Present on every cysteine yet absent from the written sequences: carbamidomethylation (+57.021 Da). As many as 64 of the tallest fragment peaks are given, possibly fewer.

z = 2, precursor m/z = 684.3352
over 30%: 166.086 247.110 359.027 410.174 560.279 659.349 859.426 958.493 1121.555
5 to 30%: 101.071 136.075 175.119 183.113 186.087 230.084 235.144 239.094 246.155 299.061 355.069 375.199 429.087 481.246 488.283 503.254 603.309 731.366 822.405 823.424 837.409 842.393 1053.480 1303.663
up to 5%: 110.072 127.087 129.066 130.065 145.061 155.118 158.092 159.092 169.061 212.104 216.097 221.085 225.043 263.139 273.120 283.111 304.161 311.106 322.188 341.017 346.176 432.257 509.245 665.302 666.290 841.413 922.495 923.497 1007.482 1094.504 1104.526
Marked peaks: 175.119 is y1 +R; 304.161 is y2 +E; 375.199 is y3 +A; 488.283 is y4 +I; 603.309 is y5 +D; 731.366 is y6 +Q; 859.426 is y7 +Q; 958.493 is y8 +V; 1121.555 is y9 +Y; 247.110 is b2 +VM[Oxidation]; 410.174 is b3 +Y; 509.245 is b4 +V; 158.092 is y1-NH3; 841.413 is y7-H2O; 842.393 is y7-NH3; 1104.526 is y9-NH3; 183.113 is b2-CH4SO; 346.176 is b3-CH4SO; 481.246 is a4; 235.144 is internal-YV-CO; 263.139 is internal-YV; 283.111 is internal-M[Oxidation]Y-CO; 311.106 is internal-M[Oxidation]Y; 101.071 is immonium Q; 136.075 is immonium Y
Leading candidate: VM[Oxidation]YVQQDIAER
Reliability: 99%
Elemental formula: C58H94N16O20S | Calculated monoisotopic mass: 1366.6551 Da | Explained intensity: 49% | Cleavages seen: 9 of 10 | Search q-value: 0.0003 | Neutral mass: 1366.656 Da | Order taken from the database: V1-M2

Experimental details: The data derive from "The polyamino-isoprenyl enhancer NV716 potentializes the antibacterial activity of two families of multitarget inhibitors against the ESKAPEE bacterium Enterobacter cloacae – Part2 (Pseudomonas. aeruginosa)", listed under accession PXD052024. This one is from Pseudomonas aeruginosa BWHPSA046. The sample: strain: PAO1; material: total cell lysate; extract: streptavidin enrichment of desthiobiotin-clicked proteins. enzyme=trypsin. The measurements were made on Q Exactive Plus. Charge deconvolution was applied to those fragments whose charge was readable.